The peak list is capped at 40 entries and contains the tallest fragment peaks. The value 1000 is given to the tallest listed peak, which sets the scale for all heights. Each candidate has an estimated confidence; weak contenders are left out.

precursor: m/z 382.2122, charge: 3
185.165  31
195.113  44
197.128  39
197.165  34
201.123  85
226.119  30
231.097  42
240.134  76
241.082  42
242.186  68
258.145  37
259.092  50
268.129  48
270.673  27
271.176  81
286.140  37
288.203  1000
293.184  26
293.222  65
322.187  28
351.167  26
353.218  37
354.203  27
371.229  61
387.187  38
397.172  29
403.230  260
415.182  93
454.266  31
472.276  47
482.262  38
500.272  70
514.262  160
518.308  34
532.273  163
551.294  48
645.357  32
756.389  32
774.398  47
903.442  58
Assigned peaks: [(288.203, "y2"), (403.230, "y3"), (532.273, "y4"), (645.357, "y5"), (774.398, "y6"), (903.442, "y7"), (242.186, "b2"), (371.229, "b3"), (500.272, "b4"), (271.176, "y2-17"), (514.262, "y4-18"), (756.389, "y6-18"), (353.218, "b3-18"), (354.203, "b3-17"), (482.262, "b4-18"), (472.276, "a4"), (231.097, "EE-28 internal"), (240.134, "KE-18 internal"), (241.082, "EE-18 internal"), (258.145, "KE internal"), (259.092, "EE internal"), (387.187, "KEE internal")]
Sequence: LKEELEDLR, confident, 99%
Theoretical neutral mass: 1143.6136 Da; Bonds covered: 6 of 8; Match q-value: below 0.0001; Source protein: Probable chaperone protein ClpB 1 (clpB1, Q8KG79); Organism: Chlorobaculum tepidum

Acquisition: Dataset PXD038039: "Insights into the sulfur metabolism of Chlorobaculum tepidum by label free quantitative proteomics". The sample comes from Chlorobaculum tepidum TLS. The sample was digested using trypsin. Peptide fragmentation: HCD.